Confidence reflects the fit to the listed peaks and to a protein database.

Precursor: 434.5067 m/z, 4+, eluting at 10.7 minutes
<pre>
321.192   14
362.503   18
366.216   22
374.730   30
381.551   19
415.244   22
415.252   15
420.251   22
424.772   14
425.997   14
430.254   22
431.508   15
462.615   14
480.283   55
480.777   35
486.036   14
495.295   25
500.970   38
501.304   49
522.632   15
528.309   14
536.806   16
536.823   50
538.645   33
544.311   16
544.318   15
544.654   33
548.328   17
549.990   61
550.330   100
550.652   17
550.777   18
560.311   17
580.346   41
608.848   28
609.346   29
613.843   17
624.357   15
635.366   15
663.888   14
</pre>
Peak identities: 430.254 -> prec-NH3^4, 480.283 -> y7^2, 500.970 -> y12^3, 501.304 -> y12^3+i, 528.309 -> y8-NH3^2, 536.823 -> y8^2, 549.990 -> y13^3, 550.330 -> y13^3+i, 580.346 -> y9^2, 608.848 -> y10^2, 609.346 -> y10^2+i, 663.888 -> y11-H2O^2
Assignment: SFRKGSLNVRTWKR
Estimated probability: 0.90
PTMs: none
Chemical formula: C77H127N27O19
Precursor error: +10.1 ppm
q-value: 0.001
Neutral mass: 1733.998 Da

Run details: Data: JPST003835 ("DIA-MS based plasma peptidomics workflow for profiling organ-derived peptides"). Origin (species): Mus musculus. Conditions of this sample: material: liver; extract: endogenous peptide extract. There was no protease digestion in this experiment. Acquired on timsTOF HT.